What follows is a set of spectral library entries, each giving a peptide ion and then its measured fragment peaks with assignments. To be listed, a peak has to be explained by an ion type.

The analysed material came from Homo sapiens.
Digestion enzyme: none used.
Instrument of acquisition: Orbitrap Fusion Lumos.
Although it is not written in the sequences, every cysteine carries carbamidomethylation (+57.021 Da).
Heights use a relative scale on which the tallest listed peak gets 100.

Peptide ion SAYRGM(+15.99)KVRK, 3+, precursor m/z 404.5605
> 129.102	5 <y1-H2O>
> 130.086	2 <y1-NH3>
> 131.081	31 <a2>
> 136.076	4 <imm. Y>
> 147.112	2 <y1>
> 159.076	10 <b2>
> 398.556	2 <precursor-H2O+++>
> 402.281	6 <y3>
> 413.770	2 <y7-CH4SO++>
> 445.768	4 <y7++>
> 530.377	2 <y4>
> 554.309	3 <y9-NH3++>
> 989.598	97 <y8-CH4SO>
> 1036.569	13 <y8-NH3>
> 1053.596	100 <y8>
> 1060.635	52 <y9-CH4SO>
> 1124.632	51 <y9>
> 1211.664	38 <precursor>
Match confidence: 99%

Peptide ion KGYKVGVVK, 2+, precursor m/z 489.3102
> 129.102	7 <y1-H2O>
> 130.086	2 <y1-NH3>
> 147.113	5 <y1>
> 246.181	3 <y2>
> 477.282	1 <b4>
> 480.304	2 <precursor-H2O++>
> 501.337	1 <y5>
> 576.350	1 <b5>
> 629.432	1 <y6>
> 704.441	2 <a7>
> 732.438	5 <b7>
> 792.498	4 <y7>
> 803.512	6 <a8>
> 831.507	10 <b8>
> 849.517	19 <y8>
> 977.611	100 <precursor>
Match confidence: 99%

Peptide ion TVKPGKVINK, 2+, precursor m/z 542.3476
> 129.102	28 <y1-H2O>
> 130.086	2 <y1-NH3>
> 147.113	4 <y1>
> 173.128	9 <a2>
> 201.123	3 <b2>
> 261.155	2 <y2>
> 329.217	1 <b3>
> 374.239	2 <y3>
> 382.244	1 <int VKPG>
> 473.306	1 <y4>
> 495.329	2 <int PGKVI>
> 658.422	2 <y6>
> 738.449	4 <y7-NH3>
> 755.476	59 <y7>
> 823.536	2 <b8>
> 866.545	3 <y8-NH3>
> 883.571	48 <y8>
> 937.589	1 <b9>
> 1083.687	100 <precursor>
Match confidence: 99%

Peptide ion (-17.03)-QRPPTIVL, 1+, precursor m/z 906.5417
> 112.087	1 <imm. R-NH3>
> 213.159	1 <y2-H2O>
> 231.170	1 <y2>
> 240.145	9 <a2>
> 268.140	43 <b2>
> 278.149	11 <int PPT-H2O>
> 294.180	1 <int PTI-H2O>
> 296.160	11 <int PPT>
> 312.192	2 <int PTI>
> 365.192	1 <b3>
> 409.244	11 <int PPTI>
> 411.261	2 <int PTIV>
> 445.218	3 <b4-NH3>
> 508.312	13 <int PPTIV>
> 535.299	3 <a5>
> 542.353	4 <y5>
> 546.266	22 <b5-NH3>
> 563.292	6 <b5>
> 621.396	3 <y6-H2O>
> 639.407	100 <y6>
> 648.382	7 <a6>
> 659.349	6 <b6-NH3>
> 676.376	7 <b6>
> 747.451	18 <a7>
> 758.417	3 <b7-NH3>
> 775.444	19 <b7>
> 888.528	10 <precursor-H2O>
Match confidence: 99%

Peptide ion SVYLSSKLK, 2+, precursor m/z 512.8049
> 129.102	8 <y1-H2O>
> 136.076	14 <imm. Y>
> 147.113	2 <y1>
> 159.113	33 <a2>
> 187.107	16 <b2>
> 249.159	8 <int YL-CO>
> 260.197	2 <y2>
> 277.155	3 <int YL>
> 350.170	10 <b3>
> 388.291	1 <y3>
> 410.750	1 <y7-H2O++>
> 416.250	2 <int LSSK>
> 475.323	3 <y4>
> 562.355	30 <y5>
> 675.439	27 <y6>
> 820.491	2 <y7-H2O>
> 838.502	100 <y7>
> 878.498	1 <b8>
> 937.568	5 <y8>
> 1024.603	24 <precursor>
Match confidence: 99%

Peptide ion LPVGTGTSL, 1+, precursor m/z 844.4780
> 159.076	10 <int GT>
> 169.133	17 <int PV-CO>
> 183.148	39 <a2>
> 197.128	24 <int PV>
> 211.143	57 <b2>
> 219.133	13 <y2>
> 254.149	18 <int PVG>
> 310.212	20 <b3>
> 317.145	34 <int GTGT>
> 355.196	25 <int PVGT>
> 359.190	14 <y4-H2O>
> 367.230	26 <b4>
> 412.216	19 <int PVGTG>
> 468.277	14 <b5>
> 478.249	15 <y5>
> 517.260	23 <y6-H2O>
> 535.270	25 <y6>
> 608.335	22 <b7-H2O>
> 695.373	37 <b8-H2O>
> 713.382	34 <b8>
> 731.392	100 <y8>
> 826.460	29 <precursor-H2O>
Match confidence: 98%